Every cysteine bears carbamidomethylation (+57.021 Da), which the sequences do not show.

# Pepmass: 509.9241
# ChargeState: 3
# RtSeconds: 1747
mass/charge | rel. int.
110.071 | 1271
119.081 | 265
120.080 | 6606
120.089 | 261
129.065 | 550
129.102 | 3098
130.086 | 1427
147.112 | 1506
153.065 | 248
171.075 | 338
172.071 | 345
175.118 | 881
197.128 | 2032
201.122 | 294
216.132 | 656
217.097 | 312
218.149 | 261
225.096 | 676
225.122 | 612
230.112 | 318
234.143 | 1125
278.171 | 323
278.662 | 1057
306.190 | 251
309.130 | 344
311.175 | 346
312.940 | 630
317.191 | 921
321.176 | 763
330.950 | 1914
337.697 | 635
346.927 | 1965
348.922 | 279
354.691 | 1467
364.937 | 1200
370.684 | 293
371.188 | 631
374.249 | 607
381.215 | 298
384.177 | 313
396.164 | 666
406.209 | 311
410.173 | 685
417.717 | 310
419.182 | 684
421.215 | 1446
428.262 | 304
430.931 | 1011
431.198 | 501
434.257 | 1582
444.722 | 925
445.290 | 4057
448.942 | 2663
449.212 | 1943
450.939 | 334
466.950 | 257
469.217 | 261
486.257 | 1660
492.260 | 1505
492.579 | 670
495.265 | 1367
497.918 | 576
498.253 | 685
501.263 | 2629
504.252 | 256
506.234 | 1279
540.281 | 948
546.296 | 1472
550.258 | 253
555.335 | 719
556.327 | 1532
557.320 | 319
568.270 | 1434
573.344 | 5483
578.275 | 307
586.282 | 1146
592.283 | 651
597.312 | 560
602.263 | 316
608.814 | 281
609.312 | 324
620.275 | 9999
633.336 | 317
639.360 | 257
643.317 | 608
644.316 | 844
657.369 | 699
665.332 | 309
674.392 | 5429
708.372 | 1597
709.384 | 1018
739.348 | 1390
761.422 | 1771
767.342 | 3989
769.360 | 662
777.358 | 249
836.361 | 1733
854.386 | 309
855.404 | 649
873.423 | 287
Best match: (pyro)-QISHGNFSTQARAK
Reliability: 99%
Lower-ranked matches: none found
Monoisotopic mass: 1526.7590 Da; Bond coverage: 12 of 13; From protein: Tuftelin (TUFT1, Q9NNX1); Protein positions: 351-364; Species: Homo sapiens; Precursor neutral mass: 1526.750 Da; Order not shown by the fragments: Q1-I2
Fragment assignments:
Imm-H: 110.07
Imm-F: 120.08
y1-H2O: 129.10
y1-NH3: 130.09
y1: 147.11
internal GN: 172.07
a2: 197.13
y2-NH3: 201.12
y2: 218.15
internal SH: 225.10
b2: 225.12
internal TQ: 230.11
y5-NH3++: 278.66
internal HGN: 309.13
y6++: 337.70
y3: 374.25
y7++: 381.22
b7++: 384.18
internal SHGN: 396.16
y11+++: 406.21
b8-NH3++: 419.18
a4: 421.22
y4-NH3: 428.26
b4-H2O: 431.20
y4: 445.29
b4: 449.21
parent-NH3+++: 504.25
b5: 506.23
y10++: 540.28
y5: 573.34
a6: 592.28
b6-H2O: 602.26
y11++: 608.81
y11++ isotope: 609.31
b6: 620.28
y12-H2O++: 643.32
y6-NH3: 657.37
y6: 674.39
a7: 739.35
y7: 761.42
b7: 767.34
b8-H2O: 836.36

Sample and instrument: The sample was obtained from Homo sapiens. The protease here was trypsin. The method of fragmentation was HCD.